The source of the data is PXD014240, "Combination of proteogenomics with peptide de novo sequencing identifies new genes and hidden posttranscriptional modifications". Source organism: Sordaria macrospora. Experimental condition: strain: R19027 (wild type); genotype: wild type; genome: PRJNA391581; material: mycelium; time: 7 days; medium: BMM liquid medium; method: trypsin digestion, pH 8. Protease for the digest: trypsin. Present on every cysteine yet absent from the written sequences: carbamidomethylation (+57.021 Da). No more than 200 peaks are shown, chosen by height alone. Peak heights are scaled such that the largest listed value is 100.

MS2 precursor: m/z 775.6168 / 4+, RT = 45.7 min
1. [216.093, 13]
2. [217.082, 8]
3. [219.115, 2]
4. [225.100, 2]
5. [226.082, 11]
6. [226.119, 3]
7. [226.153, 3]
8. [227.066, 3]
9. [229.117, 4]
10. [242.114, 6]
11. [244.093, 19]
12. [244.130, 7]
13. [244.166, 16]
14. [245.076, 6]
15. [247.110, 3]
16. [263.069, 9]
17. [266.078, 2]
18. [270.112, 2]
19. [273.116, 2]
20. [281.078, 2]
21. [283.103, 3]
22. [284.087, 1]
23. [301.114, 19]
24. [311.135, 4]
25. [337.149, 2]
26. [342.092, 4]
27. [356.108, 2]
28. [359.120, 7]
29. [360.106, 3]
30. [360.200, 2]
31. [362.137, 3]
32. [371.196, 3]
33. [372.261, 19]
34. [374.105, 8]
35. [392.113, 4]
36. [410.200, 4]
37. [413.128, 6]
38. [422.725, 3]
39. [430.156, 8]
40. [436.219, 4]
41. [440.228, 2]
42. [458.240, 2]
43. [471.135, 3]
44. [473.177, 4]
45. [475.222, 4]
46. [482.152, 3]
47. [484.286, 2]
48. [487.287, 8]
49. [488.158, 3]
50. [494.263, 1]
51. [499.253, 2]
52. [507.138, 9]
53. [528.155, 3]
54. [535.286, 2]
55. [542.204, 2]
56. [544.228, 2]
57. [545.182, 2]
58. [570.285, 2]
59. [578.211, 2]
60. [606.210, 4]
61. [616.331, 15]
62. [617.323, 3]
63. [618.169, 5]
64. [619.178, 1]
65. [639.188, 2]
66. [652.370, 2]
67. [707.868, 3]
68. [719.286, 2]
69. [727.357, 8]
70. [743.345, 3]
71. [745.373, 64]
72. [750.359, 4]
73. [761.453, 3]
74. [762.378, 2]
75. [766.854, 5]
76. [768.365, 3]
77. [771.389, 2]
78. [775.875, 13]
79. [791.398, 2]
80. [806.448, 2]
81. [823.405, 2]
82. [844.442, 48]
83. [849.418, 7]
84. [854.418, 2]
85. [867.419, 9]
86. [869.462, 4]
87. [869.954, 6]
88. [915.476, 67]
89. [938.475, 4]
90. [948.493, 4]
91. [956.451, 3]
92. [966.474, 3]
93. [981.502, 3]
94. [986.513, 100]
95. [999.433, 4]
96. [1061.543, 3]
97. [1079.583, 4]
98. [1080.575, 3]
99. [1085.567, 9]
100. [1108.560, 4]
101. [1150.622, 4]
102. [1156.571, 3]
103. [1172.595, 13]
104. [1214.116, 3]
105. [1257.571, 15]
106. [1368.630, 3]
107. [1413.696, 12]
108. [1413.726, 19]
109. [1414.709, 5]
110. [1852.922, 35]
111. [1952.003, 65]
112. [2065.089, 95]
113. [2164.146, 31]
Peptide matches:
  DANEDEDM[+15.9949]VLVDRPAPGSSVAAVEEDKPK - confident, 99%
Share of listed intensity explained: 77% | Cleavages seen: 20 of 28 | From protein: Uncharacterized protein (SMACR_00183, A0A8S9A7U9)
Fragment assignments:
217.082  internal-ED-CO
219.115  internal-M[+15.9949]V-CO
226.082  internal-NE-H2O
226.119  internal-APG
226.153  y2-H2O
227.066  internal-ED-H2O
229.117  internal-VE
242.114  internal-PGS
244.093  internal-NE
244.130  internal-DK
244.166  y2
245.076  internal-ED
247.110  internal-M[+15.9949]V
263.069  internal-DM[+15.9949]
273.116  a3
283.103  b3-H2O
284.087  b3-NH3
301.114  b3
359.120  internal-NED
362.137  internal-DM[+15.9949]V
372.261  y3
392.113  internal-EDM[+15.9949]
410.200  internal-PAPGS
413.128  b4-NH3
422.725  y7²⁺
430.156  b4
440.228  internal-DRPA
458.240  y8²⁺
475.222  internal-DM[+15.9949]VL
484.286  internal-LVDR
487.287  y4
488.158  internal-NEDE
499.253  internal-PGSSVA
507.138  internal-DEDM[+15.9949]
528.155  b5-NH3
545.182  b5
616.331  y5
727.357  y6-H2O
745.373  y6
791.398  y16²⁺
844.442  y7
869.462  y17²⁺
915.476  y8
986.513  y9
999.433  b19-NH3²⁺
1085.567  y10
1172.595  y11
1413.726  y14
1852.922  y18
1952.003  y19
2065.089  y20
2164.146  y21